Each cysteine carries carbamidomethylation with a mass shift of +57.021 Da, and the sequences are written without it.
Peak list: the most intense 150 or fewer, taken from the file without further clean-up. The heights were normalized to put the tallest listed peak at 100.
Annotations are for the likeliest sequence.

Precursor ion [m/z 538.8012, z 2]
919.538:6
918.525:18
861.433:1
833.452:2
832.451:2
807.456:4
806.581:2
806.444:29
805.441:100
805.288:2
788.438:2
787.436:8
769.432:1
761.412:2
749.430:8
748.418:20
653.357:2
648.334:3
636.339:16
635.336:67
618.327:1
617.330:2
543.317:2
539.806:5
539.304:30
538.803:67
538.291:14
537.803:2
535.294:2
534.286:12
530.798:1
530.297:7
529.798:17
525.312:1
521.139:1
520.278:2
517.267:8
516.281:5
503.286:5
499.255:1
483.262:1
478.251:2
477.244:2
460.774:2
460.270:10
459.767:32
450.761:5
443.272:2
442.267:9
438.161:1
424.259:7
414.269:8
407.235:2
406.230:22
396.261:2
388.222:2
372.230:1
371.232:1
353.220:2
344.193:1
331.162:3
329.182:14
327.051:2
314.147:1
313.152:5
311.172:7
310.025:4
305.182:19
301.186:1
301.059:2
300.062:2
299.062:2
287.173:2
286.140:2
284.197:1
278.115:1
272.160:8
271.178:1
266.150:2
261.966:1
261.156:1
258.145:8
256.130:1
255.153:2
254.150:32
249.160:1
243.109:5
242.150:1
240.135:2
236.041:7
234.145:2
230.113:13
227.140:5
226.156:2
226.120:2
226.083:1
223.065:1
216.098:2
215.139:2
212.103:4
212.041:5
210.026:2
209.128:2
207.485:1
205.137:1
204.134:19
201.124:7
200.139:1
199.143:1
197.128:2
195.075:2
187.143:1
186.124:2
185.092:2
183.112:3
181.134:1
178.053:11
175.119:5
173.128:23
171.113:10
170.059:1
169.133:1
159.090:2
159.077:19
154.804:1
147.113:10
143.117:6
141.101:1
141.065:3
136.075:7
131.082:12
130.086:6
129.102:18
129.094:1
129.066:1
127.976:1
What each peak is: 147.113 (y1), 204.134 (y2), 305.182 (y3), 406.230 (y4), 534.286 (y5), 635.336 (y6), 748.418 (y7), 805.441 (y8), 918.525 (y9), 459.767 (y9(2+)), 503.286 (y10(2+)), 159.077 (b2), 272.160 (b3), 329.182 (b4), 442.267 (b5), 543.317 (b6), 129.102 (y1-18), 130.086 (y1-17), 186.124 (y2-18), 287.173 (y3-18), 388.222 (y4-18), 516.281 (y5-18), 517.267 (y5-17), 617.330 (y6-18), 787.436 (y8-18), 450.761 (y9-18(2+)), 141.065 (b2-18), 254.150 (b3-18), 311.172 (b4-18), 424.259 (b5-18), 653.357 (b7-18), 131.082 (a2), 301.186 (a4), 414.269 (a5), 529.798 (precursor-18(2+)), 538.803 (precursor(2+)), 143.117 (internal-LG-28), 171.113 (internal-LG), 173.128 (internal-SL-28), 183.112 (internal-SL-18), 187.143 (internal-LT-28), 197.128 (internal-LT-18), 201.124 (internal-SL), 212.103 (internal-TQ-18), 215.139 (internal-LT), 230.113 (internal-TQ), 240.135 (internal-SLG-18), 258.145 (internal-SLG), 284.197 (internal-LGL), 313.152 (internal-TQT-18), 331.162 (internal-TQT), 371.232 (internal-SLGL), 205.137 (y2+i), 255.153 (b3-18+i), 407.235 (y4+i), 443.272 (b5+i), 460.270 (y9(2+)+i), 460.774 (y9(2+)+2i), 530.297 (precursor-18(2+)+i), 530.798 (precursor-18(2+)+2i), 535.294 (y5+i), 539.304 (precursor(2+)+i), 539.806 (precursor(2+)+2i), 636.339 (y6+i), 788.438 (y8-18+i), 806.444 (y8+i)
Putative peptide: ASLGLTQTTGK
ID confidence: almost certain, 99%
Mods: none | Matched intensity: 82% | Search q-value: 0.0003 | Source protein: Small COPII coat GTPase SAR1A (sarA, Q559R0) | Stretches of unproven order: none

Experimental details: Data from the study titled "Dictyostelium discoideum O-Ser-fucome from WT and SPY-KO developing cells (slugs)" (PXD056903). The sample is from Dictyostelium discoideum. Conditions of this sample: strain: AX3; genotype: wild type; treatment: immunoprecipitation with anti-O-Ser-fucose antibody; extract: anti-FOS immunoprecipitate. Protein cleavage by trypsin. Peptides were fragmented with HCD and the spectra were recorded on Q Exactive Plus.